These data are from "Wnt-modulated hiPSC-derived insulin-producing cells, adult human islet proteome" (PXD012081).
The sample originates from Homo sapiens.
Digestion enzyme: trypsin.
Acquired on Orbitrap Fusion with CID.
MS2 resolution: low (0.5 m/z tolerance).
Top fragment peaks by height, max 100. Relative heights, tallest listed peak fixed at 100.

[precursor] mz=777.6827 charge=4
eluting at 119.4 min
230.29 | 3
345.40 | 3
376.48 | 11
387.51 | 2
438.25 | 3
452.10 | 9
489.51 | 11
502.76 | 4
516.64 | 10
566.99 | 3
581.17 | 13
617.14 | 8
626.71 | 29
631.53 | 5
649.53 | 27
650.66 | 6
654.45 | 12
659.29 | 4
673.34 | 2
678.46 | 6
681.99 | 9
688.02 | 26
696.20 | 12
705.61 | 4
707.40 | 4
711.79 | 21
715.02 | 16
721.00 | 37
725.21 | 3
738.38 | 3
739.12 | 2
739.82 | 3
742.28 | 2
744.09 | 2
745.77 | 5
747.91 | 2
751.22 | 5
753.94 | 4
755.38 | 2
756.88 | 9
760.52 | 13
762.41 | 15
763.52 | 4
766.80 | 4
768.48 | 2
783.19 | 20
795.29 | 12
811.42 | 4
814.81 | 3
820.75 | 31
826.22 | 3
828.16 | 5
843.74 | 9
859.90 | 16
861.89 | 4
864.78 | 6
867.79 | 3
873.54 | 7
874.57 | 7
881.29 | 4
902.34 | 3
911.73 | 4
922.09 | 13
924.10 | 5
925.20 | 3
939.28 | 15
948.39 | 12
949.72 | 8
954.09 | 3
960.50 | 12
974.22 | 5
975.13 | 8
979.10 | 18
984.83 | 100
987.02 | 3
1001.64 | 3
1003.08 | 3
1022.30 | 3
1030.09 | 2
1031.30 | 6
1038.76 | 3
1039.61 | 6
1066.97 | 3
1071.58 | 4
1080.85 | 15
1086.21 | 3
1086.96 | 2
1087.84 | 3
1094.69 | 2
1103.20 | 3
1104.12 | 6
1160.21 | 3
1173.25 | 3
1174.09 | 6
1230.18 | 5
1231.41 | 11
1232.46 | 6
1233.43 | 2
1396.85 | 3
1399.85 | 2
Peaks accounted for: y1 +K(+229.16) at 376.48 | y2 +L at 489.51 | y3 +C(+57.02) at 649.53 | y4 +L at 762.41 | y5 +W at 948.39 | y9^2 at 795.29 | y10^2 +E at 859.90 | y11^2 +E at 924.10 | y17^3 at 922.09 | b4^2 at 452.10 | b5^2 +E at 516.64 | b6^2 +E at 581.17 | b8^2 +TE at 696.20 | b9^2 +E at 760.52 | b10^2 +K(+229.16) at 939.28 | b10^3 at 626.71 | b12^3 +PS at 688.02 | b13^2 +V at 1080.85 | b13^3 at 721.00 | b15^2 +WL at 1230.18 | b15^3 at 820.75 | y3 13C at 650.66 | y4 13C at 763.52
Candidates:
  (+229.16)-DK(+229.16)AEEETEEK(+229.16)PSVWLC(+57.02)LK(+229.16)	99%
Mods: a TMT 6/10/11-plex tag on the N-terminus, a TMT 6/10/11-plex tag on K2, a TMT 6/10/11-plex tag on K10, carbamidomethylation on C16 and a TMT 6/10/11-plex tag on K18
Error: -0.5 ppm
Explained intensity: 41%
Bond coverage: 14 of 17
Taxon: Homo sapiens